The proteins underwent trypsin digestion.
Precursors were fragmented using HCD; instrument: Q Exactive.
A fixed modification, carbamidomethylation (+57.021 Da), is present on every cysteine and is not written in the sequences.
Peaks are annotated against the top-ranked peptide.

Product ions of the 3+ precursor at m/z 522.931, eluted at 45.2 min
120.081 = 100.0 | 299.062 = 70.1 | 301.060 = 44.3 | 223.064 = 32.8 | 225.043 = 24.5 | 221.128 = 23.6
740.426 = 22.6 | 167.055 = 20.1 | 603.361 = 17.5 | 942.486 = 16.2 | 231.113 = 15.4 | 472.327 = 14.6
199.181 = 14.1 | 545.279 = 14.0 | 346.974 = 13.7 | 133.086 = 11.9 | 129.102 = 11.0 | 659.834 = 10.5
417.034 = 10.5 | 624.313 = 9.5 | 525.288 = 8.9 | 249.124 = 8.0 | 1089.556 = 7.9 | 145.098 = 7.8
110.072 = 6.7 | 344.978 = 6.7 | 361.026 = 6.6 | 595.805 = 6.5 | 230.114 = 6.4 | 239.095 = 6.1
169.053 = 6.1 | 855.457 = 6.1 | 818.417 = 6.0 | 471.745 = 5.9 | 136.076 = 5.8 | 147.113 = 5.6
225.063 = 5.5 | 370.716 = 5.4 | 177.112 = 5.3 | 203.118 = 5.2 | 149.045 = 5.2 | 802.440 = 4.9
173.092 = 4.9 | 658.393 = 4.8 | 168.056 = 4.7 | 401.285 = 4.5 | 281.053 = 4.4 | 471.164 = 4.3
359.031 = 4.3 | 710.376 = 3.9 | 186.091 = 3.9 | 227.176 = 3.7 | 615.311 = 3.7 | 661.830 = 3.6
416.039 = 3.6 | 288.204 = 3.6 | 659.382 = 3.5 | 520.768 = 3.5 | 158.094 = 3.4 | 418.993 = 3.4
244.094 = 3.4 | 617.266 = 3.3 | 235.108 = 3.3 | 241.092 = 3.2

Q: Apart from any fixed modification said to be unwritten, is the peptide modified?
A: Nope.

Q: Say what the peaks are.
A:
288.204 → y2 +LR
401.285 → y3 +L
472.327 → y4 +A
603.361 → y5 +M
740.426 → y6 +H
370.716 → y6^2
855.457 → y7 +D
942.486 → y8 +S
471.745 → y8^2
1089.556 → y9 +F
545.279 → y9^2
595.805 → y10^2 +T
624.313 → y11^2 +G
659.834 → y12^2 +A
249.124 → b2 +FT
158.094 → y1-17
615.311 → y11-18^2
231.113 → b2-18
221.128 → a2
145.098 → TA-28 internal
173.092 → TA internal
199.181 → LL-28 internal
227.176 → LL internal
230.114 → TAG internal
235.108 → FS internal
471.164 → SDHM internal
110.072 → imm(H)
120.081 → imm(F)

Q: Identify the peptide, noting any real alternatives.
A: FTAGTFSDHMALLR - firm

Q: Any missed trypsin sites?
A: No.

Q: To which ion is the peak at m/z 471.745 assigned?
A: m/z 471.745 is labelled y8^2, which refers to the last 8 residues (SDHMALLR), charge 2+.

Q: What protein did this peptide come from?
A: 3'-5' RNA helicase YTHDC2 (Ythdc2, B2RR83), residues 904 to 917.